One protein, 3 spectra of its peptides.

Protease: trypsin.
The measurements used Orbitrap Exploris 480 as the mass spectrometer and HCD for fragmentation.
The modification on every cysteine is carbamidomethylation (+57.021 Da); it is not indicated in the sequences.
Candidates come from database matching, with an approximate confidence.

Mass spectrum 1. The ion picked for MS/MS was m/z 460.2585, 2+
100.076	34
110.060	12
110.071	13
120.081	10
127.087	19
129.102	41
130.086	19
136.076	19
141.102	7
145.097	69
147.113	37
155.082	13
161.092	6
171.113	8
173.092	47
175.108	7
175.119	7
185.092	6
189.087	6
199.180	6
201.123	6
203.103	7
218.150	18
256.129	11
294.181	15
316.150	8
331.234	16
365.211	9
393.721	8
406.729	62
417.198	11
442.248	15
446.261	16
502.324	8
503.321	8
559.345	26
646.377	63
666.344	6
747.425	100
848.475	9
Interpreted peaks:
* 147.113 = y1+ +K
* 218.150 = y2+ +A
* 331.234 = y3+ +L
* 446.261 = y4+ +D
* 559.345 = y5+ +L
* 646.377 = y6+ +S
* 747.425 = y7+ +T
* 848.475 = y8+ +T
* 173.092 = b2+ +AT
* 129.102 = y1-H2O+
* 130.086 = y1-NH3+
* 201.123 = y2-NH3+
* 365.211 = y7-H2O++
* 155.082 = b2-H2O+
* 256.129 = b3-H2O+
* 145.097 = a2+
* 161.092 = internal TS-CO
* 175.108 = internal TT-CO
* 185.092 = internal TT-H2O
* 189.087 = internal TS
* 203.103 = internal TT
* 316.150 = internal SLD
* 417.198 = internal TSLD
Match: ATTSLDLAK
P(correct): 99%

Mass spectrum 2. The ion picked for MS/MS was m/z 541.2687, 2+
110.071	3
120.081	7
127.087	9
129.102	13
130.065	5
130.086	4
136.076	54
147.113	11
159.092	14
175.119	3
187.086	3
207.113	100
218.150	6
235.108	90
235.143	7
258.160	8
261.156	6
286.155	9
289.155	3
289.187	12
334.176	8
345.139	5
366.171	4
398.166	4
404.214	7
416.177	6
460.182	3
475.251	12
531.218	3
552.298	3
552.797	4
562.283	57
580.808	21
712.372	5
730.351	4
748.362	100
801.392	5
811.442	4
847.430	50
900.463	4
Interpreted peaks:
* 147.113 = y1+ +K
* 218.150 = y2+ +A
* 289.187 = y3+ +A
* 404.214 = y4+ +D
* 475.251 = y5+ +A
* 562.283 = y6+ +S
* 748.362 = y7+ +W
* 847.430 = y8+ +V
* 235.108 = b2+ +AY
* 334.176 = b3+ +V
* 129.102 = y1-H2O+
* 130.086 = y1-NH3+
* 730.351 = y7-H2O+
* 366.171 = y7-NH3++
* 207.113 = a2+
* 258.160 = internal VW-CO
* 286.155 = internal VW
* 345.139 = internal SADA
* 460.182 = internal WSAD
* 136.076 = imm Y
* 159.092 = imm W
Match: AYVWSADAAK
P(correct): 99%

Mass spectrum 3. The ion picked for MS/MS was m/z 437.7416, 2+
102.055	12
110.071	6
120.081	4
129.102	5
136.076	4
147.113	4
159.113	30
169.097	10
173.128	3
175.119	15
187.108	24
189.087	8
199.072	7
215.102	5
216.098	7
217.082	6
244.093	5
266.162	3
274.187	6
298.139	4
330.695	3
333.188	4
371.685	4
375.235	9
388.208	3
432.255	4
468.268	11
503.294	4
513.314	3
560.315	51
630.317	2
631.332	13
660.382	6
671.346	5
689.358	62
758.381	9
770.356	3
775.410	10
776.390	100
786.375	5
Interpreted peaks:
* 147.113 = y1+ +K
* 513.314 = y4+ +THK
* 660.382 = y5+ +F
* 330.695 = y5++
* 775.410 = y6+ +D
* 388.208 = y6++
* 215.102 = b2+ +VD
* 129.102 = y1-H2O+
* 758.381 = y6-NH3+
* 187.108 = a2+
* 110.071 = imm H
* 120.081 = imm F
Match: VDFTHKK
P(correct): 98%

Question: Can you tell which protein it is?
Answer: Elongation factor G (fusA, A0AB37XEK8, Streptomyces albidoflavus).

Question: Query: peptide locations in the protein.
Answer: ATTSLDLAK (2-10), AYVWSADAAK (188-197), VDFTHKK (506-512).

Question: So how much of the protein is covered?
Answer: The peptides cover 26 of the 708 residues, i.e. 4%.